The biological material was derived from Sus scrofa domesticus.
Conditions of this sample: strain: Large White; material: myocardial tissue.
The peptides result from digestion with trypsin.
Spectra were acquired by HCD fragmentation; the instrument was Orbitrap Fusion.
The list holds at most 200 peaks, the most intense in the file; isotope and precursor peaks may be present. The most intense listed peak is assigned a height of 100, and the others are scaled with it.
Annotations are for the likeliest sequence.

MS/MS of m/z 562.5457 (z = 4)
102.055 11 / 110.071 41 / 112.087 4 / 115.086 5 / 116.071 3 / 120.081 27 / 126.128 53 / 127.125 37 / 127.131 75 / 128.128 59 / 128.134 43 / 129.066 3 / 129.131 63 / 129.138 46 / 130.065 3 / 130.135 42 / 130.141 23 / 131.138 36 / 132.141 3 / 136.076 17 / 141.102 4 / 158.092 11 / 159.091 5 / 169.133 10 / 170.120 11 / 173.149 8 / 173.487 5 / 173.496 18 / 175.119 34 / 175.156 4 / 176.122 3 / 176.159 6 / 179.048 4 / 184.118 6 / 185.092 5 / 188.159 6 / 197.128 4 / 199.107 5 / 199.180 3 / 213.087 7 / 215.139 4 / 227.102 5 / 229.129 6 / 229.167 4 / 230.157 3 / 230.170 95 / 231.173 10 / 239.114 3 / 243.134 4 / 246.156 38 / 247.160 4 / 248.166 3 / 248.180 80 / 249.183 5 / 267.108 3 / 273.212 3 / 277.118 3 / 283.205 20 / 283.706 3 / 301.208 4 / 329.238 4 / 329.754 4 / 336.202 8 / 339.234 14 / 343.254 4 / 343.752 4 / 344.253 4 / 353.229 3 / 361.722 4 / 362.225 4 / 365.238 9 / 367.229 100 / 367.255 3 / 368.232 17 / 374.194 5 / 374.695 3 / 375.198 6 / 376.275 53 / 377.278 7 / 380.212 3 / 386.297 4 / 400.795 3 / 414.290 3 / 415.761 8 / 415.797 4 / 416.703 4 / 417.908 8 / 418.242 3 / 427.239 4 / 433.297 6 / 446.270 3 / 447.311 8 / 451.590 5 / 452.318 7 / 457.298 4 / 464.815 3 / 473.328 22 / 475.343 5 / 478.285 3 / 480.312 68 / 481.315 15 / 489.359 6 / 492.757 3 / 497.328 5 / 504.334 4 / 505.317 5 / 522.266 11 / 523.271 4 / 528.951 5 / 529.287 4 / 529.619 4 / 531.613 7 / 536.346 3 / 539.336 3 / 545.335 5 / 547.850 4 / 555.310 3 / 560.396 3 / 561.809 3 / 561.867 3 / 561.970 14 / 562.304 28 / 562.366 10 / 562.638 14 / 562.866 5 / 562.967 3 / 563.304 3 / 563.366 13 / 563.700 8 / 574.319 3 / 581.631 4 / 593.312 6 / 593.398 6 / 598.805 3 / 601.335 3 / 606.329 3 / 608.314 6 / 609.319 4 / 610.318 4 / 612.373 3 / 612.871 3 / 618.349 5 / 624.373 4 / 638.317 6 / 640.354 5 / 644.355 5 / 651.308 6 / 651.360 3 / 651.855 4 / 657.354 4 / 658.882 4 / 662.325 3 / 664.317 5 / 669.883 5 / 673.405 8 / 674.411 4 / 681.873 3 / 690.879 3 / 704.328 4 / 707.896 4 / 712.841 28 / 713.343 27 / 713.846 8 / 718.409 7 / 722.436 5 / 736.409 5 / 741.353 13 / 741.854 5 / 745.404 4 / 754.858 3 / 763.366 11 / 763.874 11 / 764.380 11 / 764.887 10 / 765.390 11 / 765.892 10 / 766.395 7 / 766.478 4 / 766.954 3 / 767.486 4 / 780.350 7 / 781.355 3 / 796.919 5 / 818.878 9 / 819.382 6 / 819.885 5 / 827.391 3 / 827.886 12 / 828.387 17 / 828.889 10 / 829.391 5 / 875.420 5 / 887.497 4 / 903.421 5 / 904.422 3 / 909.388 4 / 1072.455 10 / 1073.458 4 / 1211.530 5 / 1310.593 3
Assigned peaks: b1 367.229, tag ion 230.170, reporter 127.131, b2 480.312, reporter 129.131, reporter 128.128, reporter 126.128, reporter 129.138, reporter 128.134, reporter 130.135, imm. H 110.071, y2 246.156, reporter 127.125, reporter 131.138, y1 175.119, y11++ 712.841, imm. F 120.081, y11++ isotope 713.343, reporter 130.141, imm. Y 136.076, y13++ isotope 828.387, b1 isotope 368.232, b2 isotope 481.315, a1 339.234, y13++ 827.886, y12++ 2nd isotope 764.380, y1-NH3 158.092, y4 522.266, imm. E 102.055, y12++ isotope 763.874, y12++ 763.366, y8 1072.455, internal PV-CO 169.133, y12++ 3rd isotope 764.887, y13++ 2nd isotope 828.889, tag ion isotope 231.173, y13-H2O++ 818.878, y11++ 2nd isotope 713.846, a2 452.318, y6 780.350, b1++ 184.118, y13-H2O++ isotope 819.382, y2-NH3 229.129, b3 593.398, y3 375.198, y5 651.308, internal TP 199.107, y13-H2O++ 2nd isotope 819.885, b4 722.436, y13++ 3rd isotope 829.391, y14-H2O++ 875.420, y10++ 664.317, b9++ 669.883, y9-NH3 1211.530, internal IE 243.134, internal PV 197.128, y7 909.388, y11-NH3++ 704.328, imm. R-NH3 112.087, y8 isotope 1073.458, y4 isotope 523.271, b4++ 361.722, internal IE-CO 215.139, y2 isotope 247.160, b4++ isotope 362.225, internal EF 277.118, y6 isotope 781.355, y1 isotope 176.122, y10-NH3 1310.593, internal PVR 353.229, reporter isotope 132.141, y12-NH3++ 754.858
Likeliest peptide: (tmt)-HLIETPVRYEEEFEAR (confidence 99%)
Elemental formula: C98[13C]4H156N25[15N]O31; Monoisotopic mass: 2246.1534 Da; Matched intensity: 62%; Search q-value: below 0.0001; Organism: Sus scrofa; Observed mass: 2246.154 Da